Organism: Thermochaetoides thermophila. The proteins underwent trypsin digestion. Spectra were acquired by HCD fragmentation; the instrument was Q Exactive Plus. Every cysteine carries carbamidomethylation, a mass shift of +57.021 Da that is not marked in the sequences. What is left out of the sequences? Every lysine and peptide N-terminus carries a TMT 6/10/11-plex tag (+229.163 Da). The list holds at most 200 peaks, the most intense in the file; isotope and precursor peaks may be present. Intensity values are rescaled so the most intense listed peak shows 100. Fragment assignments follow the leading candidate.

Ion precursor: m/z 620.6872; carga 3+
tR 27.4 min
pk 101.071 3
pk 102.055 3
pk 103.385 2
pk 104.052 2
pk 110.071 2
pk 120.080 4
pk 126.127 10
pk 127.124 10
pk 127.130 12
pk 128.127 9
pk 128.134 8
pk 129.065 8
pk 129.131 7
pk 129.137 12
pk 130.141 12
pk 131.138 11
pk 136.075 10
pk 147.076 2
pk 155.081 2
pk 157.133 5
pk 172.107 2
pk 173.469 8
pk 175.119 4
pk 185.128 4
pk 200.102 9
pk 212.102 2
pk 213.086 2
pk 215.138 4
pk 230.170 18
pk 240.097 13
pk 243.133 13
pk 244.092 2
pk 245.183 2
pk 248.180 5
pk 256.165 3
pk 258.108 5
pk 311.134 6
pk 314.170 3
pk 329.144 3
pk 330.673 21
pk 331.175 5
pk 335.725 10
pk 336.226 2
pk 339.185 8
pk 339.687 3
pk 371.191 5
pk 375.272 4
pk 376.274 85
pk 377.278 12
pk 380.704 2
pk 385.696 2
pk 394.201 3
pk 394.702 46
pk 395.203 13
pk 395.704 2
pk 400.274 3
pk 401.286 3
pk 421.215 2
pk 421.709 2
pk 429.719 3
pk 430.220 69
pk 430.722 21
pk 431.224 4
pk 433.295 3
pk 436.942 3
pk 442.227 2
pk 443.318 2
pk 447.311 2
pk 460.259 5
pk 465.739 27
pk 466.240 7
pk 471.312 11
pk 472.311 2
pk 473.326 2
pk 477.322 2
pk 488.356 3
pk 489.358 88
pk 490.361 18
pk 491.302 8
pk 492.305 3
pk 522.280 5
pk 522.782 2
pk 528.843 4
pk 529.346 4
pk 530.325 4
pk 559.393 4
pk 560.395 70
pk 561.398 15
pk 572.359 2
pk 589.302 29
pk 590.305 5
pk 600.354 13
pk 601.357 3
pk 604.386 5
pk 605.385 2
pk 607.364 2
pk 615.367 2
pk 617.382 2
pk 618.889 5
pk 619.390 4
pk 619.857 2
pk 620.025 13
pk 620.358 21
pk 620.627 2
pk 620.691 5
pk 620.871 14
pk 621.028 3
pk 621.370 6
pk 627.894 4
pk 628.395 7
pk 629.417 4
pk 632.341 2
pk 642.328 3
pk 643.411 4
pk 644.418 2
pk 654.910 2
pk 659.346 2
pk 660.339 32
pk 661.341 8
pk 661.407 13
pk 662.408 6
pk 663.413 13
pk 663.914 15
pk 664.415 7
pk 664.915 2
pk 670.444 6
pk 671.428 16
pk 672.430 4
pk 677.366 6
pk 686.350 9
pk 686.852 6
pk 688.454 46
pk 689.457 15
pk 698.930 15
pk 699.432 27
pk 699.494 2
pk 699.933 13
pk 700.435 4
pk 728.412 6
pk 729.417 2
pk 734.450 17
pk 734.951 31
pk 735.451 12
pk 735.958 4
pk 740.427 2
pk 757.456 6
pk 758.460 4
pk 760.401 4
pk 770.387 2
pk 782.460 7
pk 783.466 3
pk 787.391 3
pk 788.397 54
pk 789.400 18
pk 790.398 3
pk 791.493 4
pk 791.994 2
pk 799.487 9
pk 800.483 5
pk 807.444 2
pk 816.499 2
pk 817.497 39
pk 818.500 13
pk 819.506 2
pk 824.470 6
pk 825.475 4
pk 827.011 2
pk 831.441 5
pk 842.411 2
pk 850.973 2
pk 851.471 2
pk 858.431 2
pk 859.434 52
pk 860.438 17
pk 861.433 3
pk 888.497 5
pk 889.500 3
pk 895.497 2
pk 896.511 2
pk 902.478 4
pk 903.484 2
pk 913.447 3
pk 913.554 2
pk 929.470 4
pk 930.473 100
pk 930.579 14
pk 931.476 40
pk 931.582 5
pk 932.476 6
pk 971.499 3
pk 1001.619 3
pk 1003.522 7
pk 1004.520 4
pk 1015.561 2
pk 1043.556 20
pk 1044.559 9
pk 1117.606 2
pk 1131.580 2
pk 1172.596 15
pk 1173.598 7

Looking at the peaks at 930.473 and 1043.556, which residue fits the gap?
Observed 113.083, residue mass 113.084, matched to leucine or isoleucine (L/I).

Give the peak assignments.
101.071	Imm-Q
102.055	Imm-E
126.127	tag reporter
127.124	tag reporter
127.130	tag reporter
128.127	tag reporter
128.134	tag reporter
129.131	tag reporter
129.137	tag reporter
130.141	tag reporter
131.138	tag reporter
157.133	int AL-CO
172.107	int AQ-CO
185.128	int AL
200.102	int AQ
215.138	int LE-CO
230.170	cleaved tag
240.097	int EQ-H2O
243.133	int LE
245.183	y(2)++
256.165	int AAL
258.108	int EQ
311.134	int EAQ-H2O
314.170	int ALE
329.144	int EAQ
371.191	int LEQ
376.274	y(1)+
377.278	y(1)+ isotope
442.227	int ALEQ
460.259	b(2)+
489.358	y(2)+
490.361	y(2)+ isotope
560.395	y(3)+
561.398	y(3)+ isotope
589.302	b(3)+
590.305	b(3)+ isotope
632.341	a(4)+
642.328	b(4)-H2O+
660.339	b(4)+
661.341	b(4)+ isotope
670.444	y(4)-H2O+
671.428	y(4)-NH3+
672.430	y(4)-NH3+ isotope
688.454	y(4)+
689.457	y(4)+ isotope
760.401	a(5)+
770.387	b(5)-H2O+
788.397	b(5)+
789.400	b(5)+ isotope
790.398	b(5)+ 2nd isotope
799.487	y(5)-H2O+
800.483	y(5)-H2O+ isotope
817.497	y(5)+
818.500	y(5)+ isotope
819.506	y(5)+ 2nd isotope
831.441	a(6)+
842.411	b(6)-NH3+
859.434	b(6)+
860.438	b(6)+ isotope
902.478	a(7)+
903.484	a(7)+ isotope
913.447	b(7)-NH3+
913.554	y(6)-NH3+
930.473	b(7)+
930.579	y(6)+
931.476	b(7)+ isotope
931.582	y(6)+ isotope
932.476	b(7)+ 2nd isotope
1001.619	y(7)+
1015.561	a(8)+
1043.556	b(8)+
1044.559	b(8)+ isotope
1172.596	b(9)+
1173.598	b(9)+ isotope

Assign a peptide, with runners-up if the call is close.
TEEAQAALEQALK
Match probability: 99%

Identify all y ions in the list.
y1, y2, y3, y4, y5, y6 and y7.

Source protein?
Coatomer subunit epsilon (CTHT_0052450, G0SDN9, Chaetomium thermophilum), residues 220 to 232.